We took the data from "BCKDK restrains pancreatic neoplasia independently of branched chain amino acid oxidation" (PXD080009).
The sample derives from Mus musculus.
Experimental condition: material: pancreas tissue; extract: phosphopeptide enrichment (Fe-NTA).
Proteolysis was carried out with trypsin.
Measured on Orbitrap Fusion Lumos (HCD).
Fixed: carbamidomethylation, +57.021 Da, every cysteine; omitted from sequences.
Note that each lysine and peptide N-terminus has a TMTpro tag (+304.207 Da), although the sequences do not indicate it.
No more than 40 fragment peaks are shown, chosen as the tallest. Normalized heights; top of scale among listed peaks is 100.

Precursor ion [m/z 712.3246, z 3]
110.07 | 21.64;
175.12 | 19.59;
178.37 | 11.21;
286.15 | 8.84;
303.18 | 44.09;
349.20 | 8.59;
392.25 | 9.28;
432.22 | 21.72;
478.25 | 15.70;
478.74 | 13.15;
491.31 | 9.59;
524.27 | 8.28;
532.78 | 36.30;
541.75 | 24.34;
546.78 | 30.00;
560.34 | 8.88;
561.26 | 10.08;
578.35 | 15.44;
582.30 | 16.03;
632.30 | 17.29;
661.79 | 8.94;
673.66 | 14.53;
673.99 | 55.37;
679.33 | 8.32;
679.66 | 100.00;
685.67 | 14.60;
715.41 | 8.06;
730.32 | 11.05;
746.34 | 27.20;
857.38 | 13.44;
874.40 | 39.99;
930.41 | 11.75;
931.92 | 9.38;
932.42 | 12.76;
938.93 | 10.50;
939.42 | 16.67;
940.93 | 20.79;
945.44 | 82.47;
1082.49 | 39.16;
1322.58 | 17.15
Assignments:
175.12 y1
303.18 y2
432.22 y3
561.26 y4
632.30 y5
746.34 y6
874.40 y7
945.44 y8
1082.49 y9
541.75 y9^2+
392.25 b1
491.31 b2
578.35 b3
715.41 b4
939.42 b6
286.15 y2-NH3
857.38 y7-NH3
1322.58 y12-H3PO4
661.79 y12-H3PO4^2+
730.32 y13-H3PO4^2+
560.34 b3-H2O
349.20 b4-H2O^2+
478.25 b7-H3PO4^2+
546.78 b8-H3PO4^2+
582.30 b9-H3PO4^2+
679.66 precursor-H3PO4^3+
110.07 immonium H
Best match: SVSHGS(ph)NHAQNAEEQR (99%)
PTMs: phosphorylation on S6
Chemical formula: C76[13C]7H133N28[15N]2O34P
Calculated mass: 2133.9514 Da
Matched intensity: 74%
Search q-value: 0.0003
Protein: Protein PRRC2C (Prrc2c, Q3TLH4)
Location: 899-914
Organism: Mus musculus